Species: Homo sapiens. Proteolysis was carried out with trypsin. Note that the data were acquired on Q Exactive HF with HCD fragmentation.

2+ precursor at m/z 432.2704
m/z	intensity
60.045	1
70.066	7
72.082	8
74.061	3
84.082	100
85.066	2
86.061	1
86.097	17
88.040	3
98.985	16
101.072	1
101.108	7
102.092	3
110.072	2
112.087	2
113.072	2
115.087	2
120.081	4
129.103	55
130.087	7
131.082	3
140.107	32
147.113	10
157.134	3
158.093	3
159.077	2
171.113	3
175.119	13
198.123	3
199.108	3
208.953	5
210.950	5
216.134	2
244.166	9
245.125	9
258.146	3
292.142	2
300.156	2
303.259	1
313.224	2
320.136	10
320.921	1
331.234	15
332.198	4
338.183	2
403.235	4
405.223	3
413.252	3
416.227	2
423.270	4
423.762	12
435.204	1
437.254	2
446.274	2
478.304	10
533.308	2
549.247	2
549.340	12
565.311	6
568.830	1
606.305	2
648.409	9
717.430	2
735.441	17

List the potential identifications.
KSVAFK[Propionyl]K
Chance of being right: 90%

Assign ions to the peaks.
y1 = 147.113; y2 = 331.234; y3 = 478.304; y4 = 549.340; y5 = 648.409; y6 = 735.441; b2 = 216.134; b5 = 533.308; b6 = 717.430; y1-H2O = 129.103; y1-NH3 = 130.087; y2-H2O = 313.224; b2-H2O = 198.123; b2-NH3 = 199.108; a1 = 101.108; precursor-H2O 2+ = 423.270; precursor-NH3 2+ = 423.762; SVA internal = 258.146; AFK[Propionyl] internal = 403.235; S immonium = 60.045; V immonium = 72.082; K-NH3 immonium = 84.082; F immonium = 120.081

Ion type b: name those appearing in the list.
b2, b5 and b6.